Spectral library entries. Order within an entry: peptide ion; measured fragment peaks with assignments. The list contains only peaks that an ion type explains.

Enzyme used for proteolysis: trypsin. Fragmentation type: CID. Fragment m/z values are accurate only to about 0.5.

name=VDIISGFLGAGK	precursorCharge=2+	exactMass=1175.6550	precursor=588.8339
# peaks
[204.05,3] (y2)
[215.08,3] (b2)
[275.14,2] (y3)
[300.21,2] (a3)
[328.13,20] (b3)
[332.20,9] (y4)
[413.26,12] (a4)
[423.23,2] (b4-H2O)
[441.22,19] (b4)
[445.24,7] (y5)
[481.81,12] (y10^2+)
[500.20,3] (a5)
[510.24,9] (b5-H2O)
[528.25,11] (b5)
[567.31,2] (b6-H2O)
[579.72,11] (parent-H2O^2+)
[649.39,43] (y7)
[650.55,3] (y7 isotope)
[718.38,3] (y8-H2O)
[732.34,6] (b7)
[736.41,100] (y8)
[737.40,7] (y8 isotope)
[845.43,9] (b8)
[849.50,48] (y9)
[850.51,4] (y9 isotope)
[902.51,4] (b9)
[962.56,23] (y10)
[963.58,4] (y10 isotope)
[973.50,8] (b10)
[1030.64,2] (b11)
[1077.60,2] (y11)
Est. probability: 99%

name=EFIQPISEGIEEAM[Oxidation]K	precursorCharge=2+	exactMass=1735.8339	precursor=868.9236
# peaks
[372.28,4] (b3-H2O)
[390.24,4] (b3)
[494.28,2] (y4)
[518.28,9] (b4)
[610.45,9] (y11^2+)
[623.32,7] (y5)
[665.46,13] (y12-H2O^2+)
[674.47,9] (y12^2+)
[710.50,3] (b6-H2O)
[728.48,4] (b6)
[731.02,4] (y13^2+)
[793.46,14] (y7)
[794.42,3] (y7 isotope)
[922.50,7] (y8)
[944.62,3] (b8)
[1009.48,22] (y9)
[1010.49,7] (y9 isotope)
[1114.62,3] (b10)
[1122.59,3] (y10)
[1201.68,3] (y11-H2O)
[1219.66,100] (y11)
[1220.72,36] (y11 isotope)
[1243.66,3] (b11)
[1330.73,3] (y12-NH3)
[1347.78,7] (y12)
Est. probability: 99%

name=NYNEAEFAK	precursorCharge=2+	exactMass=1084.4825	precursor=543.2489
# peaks
[250.09,31] (a2)
[278.10,22] (b2)
[365.29,11] (y3)
[374.93,6] (b3-NH3)
[486.32,11] (y8^2+)
[494.33,10] (y4)
[521.17,10] (b4)
[534.10,57] (parent-H2O^2+)
[565.40,13] (y5)
[592.25,5] (b5)
[694.42,13] (y6)
[695.28,4] (y6 isotope)
[704.26,9] (b6-NH3)
[721.17,7] (b6)
[722.09,4] (b6 isotope)
[790.34,5] (y7-H2O)
[808.32,100] (y7)
[809.33,36] (y7 isotope)
[939.18,6] (b8)
[940.33,4] (b8 isotope)
Est. probability: 99%